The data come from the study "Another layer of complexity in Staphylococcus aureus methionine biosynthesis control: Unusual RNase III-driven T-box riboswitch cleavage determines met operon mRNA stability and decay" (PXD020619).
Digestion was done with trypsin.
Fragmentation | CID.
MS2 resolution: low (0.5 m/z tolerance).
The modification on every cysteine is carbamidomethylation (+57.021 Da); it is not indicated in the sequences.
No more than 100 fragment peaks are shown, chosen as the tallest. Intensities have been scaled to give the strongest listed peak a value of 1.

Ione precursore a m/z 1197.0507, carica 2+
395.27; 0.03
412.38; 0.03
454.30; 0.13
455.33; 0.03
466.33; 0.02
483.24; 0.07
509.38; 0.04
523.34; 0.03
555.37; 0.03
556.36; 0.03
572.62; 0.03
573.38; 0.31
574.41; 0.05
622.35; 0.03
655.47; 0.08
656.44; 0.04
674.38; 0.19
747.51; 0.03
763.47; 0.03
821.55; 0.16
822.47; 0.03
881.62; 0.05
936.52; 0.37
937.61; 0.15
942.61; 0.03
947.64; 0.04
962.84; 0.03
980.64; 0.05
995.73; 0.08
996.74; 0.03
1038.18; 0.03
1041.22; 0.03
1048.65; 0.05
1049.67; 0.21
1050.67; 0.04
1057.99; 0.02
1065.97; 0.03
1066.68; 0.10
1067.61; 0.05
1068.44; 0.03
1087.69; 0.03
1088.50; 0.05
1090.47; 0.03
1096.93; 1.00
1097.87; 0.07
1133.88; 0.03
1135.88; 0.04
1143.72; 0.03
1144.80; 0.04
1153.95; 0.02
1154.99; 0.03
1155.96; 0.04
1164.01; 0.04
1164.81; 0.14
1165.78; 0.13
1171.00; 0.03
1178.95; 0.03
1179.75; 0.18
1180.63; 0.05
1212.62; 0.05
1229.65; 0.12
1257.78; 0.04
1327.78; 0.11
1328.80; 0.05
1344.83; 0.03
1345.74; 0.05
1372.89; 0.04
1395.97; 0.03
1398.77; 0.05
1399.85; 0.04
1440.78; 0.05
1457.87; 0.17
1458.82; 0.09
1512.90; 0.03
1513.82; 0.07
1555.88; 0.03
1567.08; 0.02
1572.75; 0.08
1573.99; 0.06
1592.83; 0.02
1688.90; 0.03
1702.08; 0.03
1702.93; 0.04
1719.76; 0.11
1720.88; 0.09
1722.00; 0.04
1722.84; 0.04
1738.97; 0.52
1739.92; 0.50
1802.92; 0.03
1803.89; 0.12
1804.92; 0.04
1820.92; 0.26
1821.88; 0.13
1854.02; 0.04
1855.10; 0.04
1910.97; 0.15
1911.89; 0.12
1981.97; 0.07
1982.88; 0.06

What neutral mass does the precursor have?
2392.087 Da, the result of (m/z minus 1.00728) times 2.

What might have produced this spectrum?
SNPLAGDPENAYDIDFTPSNAGK
Est. probability: 0.99

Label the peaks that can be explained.
395.27 b4-NH3, 412.38 b4, 466.33 b5-NH3, 483.24 b5, 523.34 b6-NH3, 555.37 y6-H2O, 556.36 y6-NH3, 573.38 y6, 574.41 y6 isotope, 655.47 b7, 674.38 y7, 821.55 y8, 822.47 y8 isotope, 881.62 b9, 936.52 y9, 937.61 y9 isotope, 1049.67 y10, 1050.67 y10 isotope, 1066.68 b11, 1067.61 b11 isotope, 1096.93 y21++, 1164.81 y11, 1165.78 y11 isotope, 1212.62 b12-NH3, 1229.65 b12, 1327.78 y12, 1328.80 y12 isotope, 1344.83 b13, 1398.77 y13, 1399.85 y13 isotope, 1440.78 b14-NH3, 1457.87 b14, 1458.82 b14 isotope, 1512.90 y14, 1572.75 b15, 1702.93 b16-NH3, 1719.76 b16, 1738.97 y16, 1739.92 y16 isotope, 1802.92 b17-H2O, 1803.89 b17-NH3, 1804.92 b17-NH3 isotope, 1820.92 b17, 1821.88 b17 isotope, 1854.02 y17, 1855.10 y17 isotope, 1910.97 y18, 1911.89 y18 isotope, 1981.97 y19, 1982.88 y19 isotope

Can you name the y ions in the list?
y6, y7, y8, y9, y10, y11, y12, y13, y14, y16, y17, y18, y19 and y21.

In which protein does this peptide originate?
Uncharacterized hydrolase in edin-B 3'region (Q8GAX4), residues 172 to 194; number of other genes with the same peptide: 7.